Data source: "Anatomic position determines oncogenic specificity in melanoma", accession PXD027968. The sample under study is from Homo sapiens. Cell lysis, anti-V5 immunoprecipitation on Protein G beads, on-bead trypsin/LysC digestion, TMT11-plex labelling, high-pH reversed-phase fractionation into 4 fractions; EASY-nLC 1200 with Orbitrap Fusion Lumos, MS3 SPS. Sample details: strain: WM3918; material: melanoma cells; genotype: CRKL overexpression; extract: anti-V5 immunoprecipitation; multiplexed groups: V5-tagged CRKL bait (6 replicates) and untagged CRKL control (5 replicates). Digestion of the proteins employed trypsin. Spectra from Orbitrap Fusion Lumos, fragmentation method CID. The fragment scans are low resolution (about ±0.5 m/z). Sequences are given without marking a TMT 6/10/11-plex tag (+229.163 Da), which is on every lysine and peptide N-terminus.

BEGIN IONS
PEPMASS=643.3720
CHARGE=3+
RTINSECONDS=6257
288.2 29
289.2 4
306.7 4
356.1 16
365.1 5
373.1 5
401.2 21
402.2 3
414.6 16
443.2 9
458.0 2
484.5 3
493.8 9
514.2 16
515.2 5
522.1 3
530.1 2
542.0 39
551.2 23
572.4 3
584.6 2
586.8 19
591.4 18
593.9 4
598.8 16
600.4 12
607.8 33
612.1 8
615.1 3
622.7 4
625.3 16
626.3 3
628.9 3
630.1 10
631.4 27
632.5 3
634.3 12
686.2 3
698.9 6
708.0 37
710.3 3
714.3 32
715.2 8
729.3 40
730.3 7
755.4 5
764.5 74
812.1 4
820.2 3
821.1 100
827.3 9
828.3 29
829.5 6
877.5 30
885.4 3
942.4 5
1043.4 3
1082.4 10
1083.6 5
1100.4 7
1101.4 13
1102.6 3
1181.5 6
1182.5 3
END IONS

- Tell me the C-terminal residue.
  Arginine, written R.

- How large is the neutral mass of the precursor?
  It comes to 1927.094 Da, via (m/z − 1.00728) × 3.

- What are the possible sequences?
  1. QNGTVVGTDIAELLLR - confident, 99%

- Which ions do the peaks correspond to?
  821.1: b14++ | 764.5: b13++ | 729.3: b5 | 542.0: y10-H2O++ or b9-H2O++ | 708.0: b12++ | 607.8: b10++ | 714.3: y6 | 877.5: b15++ | 828.3: b6 | 288.2: y2 | 551.2: b9++ or y10++ | 401.2: y3 | 591.4: y11-H2O++ | 625.3: y5-H2O | 414.6: b6++ or y7++ | 514.2: y4 | 598.8: b10-H2O++ | 1101.4: b9 | 600.4: y11++ | 634.3: b11-H2O++ | 1082.4: y10-H2O | 630.1: b4 | 493.8: b8++ | 443.2: b7++ | 827.3: y7 | 612.1: b4-H2O | 715.2: y6 isotope | 730.3: b5 isotope | 829.5: b6 isotope | 698.9: b12-H2O++ | 1181.5: y11-H2O | 942.4: y8 | 1083.6: y10-H2O isotope | 515.2: y4 isotope | 1043.4: y9 | 1102.6: b9 isotope | 885.4: b7 | 522.1: y9++ | 402.2: y3 isotope